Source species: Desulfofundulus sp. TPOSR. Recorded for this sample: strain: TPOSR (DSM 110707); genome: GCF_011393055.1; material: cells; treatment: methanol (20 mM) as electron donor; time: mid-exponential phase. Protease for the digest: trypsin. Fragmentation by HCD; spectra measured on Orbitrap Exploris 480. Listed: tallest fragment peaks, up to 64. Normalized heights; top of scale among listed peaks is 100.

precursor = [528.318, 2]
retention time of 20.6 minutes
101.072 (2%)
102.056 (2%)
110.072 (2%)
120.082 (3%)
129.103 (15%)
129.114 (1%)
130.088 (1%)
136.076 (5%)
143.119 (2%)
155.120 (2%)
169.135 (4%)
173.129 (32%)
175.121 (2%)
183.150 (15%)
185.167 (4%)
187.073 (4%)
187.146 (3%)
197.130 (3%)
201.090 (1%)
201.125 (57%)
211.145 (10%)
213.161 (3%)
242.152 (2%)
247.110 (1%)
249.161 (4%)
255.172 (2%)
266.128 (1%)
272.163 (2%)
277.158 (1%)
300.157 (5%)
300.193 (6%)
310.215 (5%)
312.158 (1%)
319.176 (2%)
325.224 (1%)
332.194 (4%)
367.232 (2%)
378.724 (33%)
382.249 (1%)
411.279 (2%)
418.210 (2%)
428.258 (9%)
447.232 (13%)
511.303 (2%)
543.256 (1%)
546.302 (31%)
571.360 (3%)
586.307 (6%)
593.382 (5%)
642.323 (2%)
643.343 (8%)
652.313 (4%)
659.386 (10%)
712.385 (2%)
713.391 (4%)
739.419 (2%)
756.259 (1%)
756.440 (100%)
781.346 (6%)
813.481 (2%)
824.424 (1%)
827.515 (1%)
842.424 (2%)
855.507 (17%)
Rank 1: TVVPIVGAGSR (99%)
Calculated monoisotopic mass: 1054.6135 Da
Explained intensity: 74%
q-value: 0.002
Measured neutral mass: 1054.621 Da
Residues whose order the peaks leave open: T1-V2, G7-A8, G9-S10
Ion assignments: 756.440 is y8+; 201.125 is b2+; 378.724 is y8++; 173.129 is a2+; 546.302 is y6+; 855.507 is y9+; 183.150 is int. PI-CO; 447.232 is y5+; 211.145 is int. PI; 659.386 is y7+; 428.258 is y9++; 300.193 is b3+; 310.215 is int. VPI; 185.167 is int. IV-CO; 169.135 is int. VP-CO; 213.161 is int. IV; 197.130 is int. VP; 175.121 is y1+; 739.419 is y8-NH3+; 319.176 is y3+; 129.114 is imm R